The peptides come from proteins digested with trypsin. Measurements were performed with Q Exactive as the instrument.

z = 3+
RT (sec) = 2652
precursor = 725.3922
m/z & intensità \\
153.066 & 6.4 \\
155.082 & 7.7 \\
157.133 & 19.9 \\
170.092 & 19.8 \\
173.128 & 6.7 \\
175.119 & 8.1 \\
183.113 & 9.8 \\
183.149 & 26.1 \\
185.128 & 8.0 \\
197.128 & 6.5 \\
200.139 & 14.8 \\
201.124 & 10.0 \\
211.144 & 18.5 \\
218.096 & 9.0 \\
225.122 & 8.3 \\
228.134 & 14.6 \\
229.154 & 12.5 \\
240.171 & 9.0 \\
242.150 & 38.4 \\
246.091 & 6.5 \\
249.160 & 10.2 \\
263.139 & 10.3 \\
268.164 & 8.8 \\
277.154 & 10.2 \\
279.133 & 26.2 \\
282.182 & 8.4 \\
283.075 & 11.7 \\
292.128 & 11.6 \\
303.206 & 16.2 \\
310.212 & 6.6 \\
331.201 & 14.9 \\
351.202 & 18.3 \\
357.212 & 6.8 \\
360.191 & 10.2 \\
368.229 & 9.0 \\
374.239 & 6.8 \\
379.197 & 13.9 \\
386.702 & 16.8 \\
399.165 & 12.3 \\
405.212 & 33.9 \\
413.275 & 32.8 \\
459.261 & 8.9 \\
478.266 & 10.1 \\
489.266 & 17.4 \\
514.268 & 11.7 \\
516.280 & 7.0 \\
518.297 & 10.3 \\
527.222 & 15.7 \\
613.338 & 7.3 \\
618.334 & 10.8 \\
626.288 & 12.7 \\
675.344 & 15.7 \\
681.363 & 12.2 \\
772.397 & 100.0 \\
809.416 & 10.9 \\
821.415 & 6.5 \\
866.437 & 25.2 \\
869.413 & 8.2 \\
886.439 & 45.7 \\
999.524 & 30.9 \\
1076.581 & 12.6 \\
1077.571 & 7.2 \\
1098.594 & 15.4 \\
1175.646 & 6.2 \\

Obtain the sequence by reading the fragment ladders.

The precursor m/z of 725.3922 at charge 3+ translates to a neutral mass of 2173.155 Da.

y series, C-terminal residue first, counted from water plus a proton (19.018):
y ion 374.239: +355.221 = a gap, not read here
y ion 489.266: +115.027 = D
y ion 675.344: +186.078 = W
y ion 772.397: +97.053 = P
y ion 886.439: +114.042 = N
y ion 999.524: +113.085 = L/I
y ion 1098.594: +99.070 = V
Last y ion to whole peptide (MH+): 1075.57 = a gap, not read here

Take a proton (1.007) as the start and read the b series from the N-terminus:
b2 242.150: +241.143 = possibly L/I + Q (order not shown)
b3 405.212: +163.062 = Y
b4 518.297: +113.085 = L/I
b5 681.363: +163.066 = Y
b6 809.416: +128.053 = Q
b7 866.437: +57.021 = G
b9 1076.581: +210.144 = possibly L/I + P (order not shown)
b10 1175.646: +99.065 = V

Putting the steps together: (241.143 Da)YLYQG(210.144 Da)VLNPWD(355.221 Da). This is not a full sequence. L stands for leucine or isoleucine, which have the same mass.

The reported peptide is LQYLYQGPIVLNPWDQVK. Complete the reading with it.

241.143: LQ, 241.143 by calculation
210.144: PI, 210.137 by calculation
355.221: QVK, 355.222 by calculation
Calculated mass 2173.157 Da; observed 2173.155 Da.

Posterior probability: 99%
Marked peaks:
155.082  int. GP
183.149  int. PI-CO
200.139  int. LN-CO
211.144  int. PI
225.122  b2-NH3
228.134  int. LN
229.154  y2-NH3
242.150  b2
249.160  int. YL-CO
268.164  int. GPI
277.154  int. YL
292.128  int. QY
310.212  int. PIV
357.212  y3-NH3
374.239  y3
386.702  y6(2+)
399.165  int. PWD
405.212  b3
489.266  y4
518.297  b4
527.222  int. PWDQ
626.288  int. PWDQV
675.344  y5
681.363  b5
772.397  y6
809.416  b6
866.437  b7
869.413  y7-NH3
886.439  y7
999.524  y8
1076.581  b9
1098.594  y9
1175.646  b10